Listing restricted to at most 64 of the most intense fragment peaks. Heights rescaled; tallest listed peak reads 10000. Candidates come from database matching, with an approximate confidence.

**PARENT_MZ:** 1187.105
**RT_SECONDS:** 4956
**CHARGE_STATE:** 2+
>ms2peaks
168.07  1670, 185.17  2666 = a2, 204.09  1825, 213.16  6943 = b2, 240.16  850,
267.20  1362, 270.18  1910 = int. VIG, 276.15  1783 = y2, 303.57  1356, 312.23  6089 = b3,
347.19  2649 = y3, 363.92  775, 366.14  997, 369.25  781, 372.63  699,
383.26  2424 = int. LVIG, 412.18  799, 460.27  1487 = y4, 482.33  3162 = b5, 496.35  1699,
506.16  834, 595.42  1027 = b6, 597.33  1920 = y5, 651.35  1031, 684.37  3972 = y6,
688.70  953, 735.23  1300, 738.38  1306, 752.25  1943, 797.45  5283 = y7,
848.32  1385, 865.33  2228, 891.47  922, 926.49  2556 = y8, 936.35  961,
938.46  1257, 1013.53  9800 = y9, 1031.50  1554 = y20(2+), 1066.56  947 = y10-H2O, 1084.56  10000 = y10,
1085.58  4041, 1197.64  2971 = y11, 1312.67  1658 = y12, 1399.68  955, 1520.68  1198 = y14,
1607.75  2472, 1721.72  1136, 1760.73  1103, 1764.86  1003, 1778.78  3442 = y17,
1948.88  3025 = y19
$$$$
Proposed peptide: VLVIGLGNSGC[+47.9847]DIASELSHIAEK
How sure: probable
Modifications: trioxidation on C11; Intensity explained: 68%; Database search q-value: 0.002; Source protein: Flavin-containing monooxygenase 3 (FMO3, Q8HYJ9); Location: 187-209; Measured neutral mass: 2372.195 Da

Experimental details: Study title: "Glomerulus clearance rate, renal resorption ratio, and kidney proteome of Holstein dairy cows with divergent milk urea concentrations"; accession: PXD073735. Material from Bos taurus was analysed. Sample details: strain: German Holstein; material: kidney cortex and medulla; medium: total mixed ration, 15% crude protein. The digesting enzyme was trypsin. Acquisition was done on Q Exactive HF.